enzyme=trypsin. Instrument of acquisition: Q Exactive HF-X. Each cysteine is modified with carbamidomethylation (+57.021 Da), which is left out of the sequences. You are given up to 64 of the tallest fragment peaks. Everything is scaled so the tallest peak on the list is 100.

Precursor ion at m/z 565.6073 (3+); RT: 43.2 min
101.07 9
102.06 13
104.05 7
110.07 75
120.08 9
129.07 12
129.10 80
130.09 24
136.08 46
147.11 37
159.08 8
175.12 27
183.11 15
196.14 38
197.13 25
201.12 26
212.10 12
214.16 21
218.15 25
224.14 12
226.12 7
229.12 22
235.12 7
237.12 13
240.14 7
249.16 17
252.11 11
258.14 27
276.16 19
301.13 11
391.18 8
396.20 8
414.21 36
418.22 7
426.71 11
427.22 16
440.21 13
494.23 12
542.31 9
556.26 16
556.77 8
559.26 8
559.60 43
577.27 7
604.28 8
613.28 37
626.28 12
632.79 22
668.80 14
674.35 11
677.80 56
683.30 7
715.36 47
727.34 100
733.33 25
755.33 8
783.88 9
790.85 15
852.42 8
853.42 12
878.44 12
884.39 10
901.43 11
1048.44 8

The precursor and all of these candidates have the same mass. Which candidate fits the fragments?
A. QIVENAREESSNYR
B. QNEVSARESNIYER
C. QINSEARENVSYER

The answer is A.

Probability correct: 99%
Peak identities: 175.12 -> y1, 626.28 -> y5, 755.33 -> y6, 884.39 -> y7, 556.26 -> y9^2, 613.28 -> y10^2, 677.80 -> y11^2, 727.34 -> y12^2, 783.88 -> y13^2, 604.28 -> y10-H2O^2, 668.80 -> y11-H2O^2, 224.14 -> b2-H2O, 101.07 -> a1, 214.16 -> a2, 559.60 -> p-H2O^3, 102.06 -> imm. E, 136.08 -> imm. Y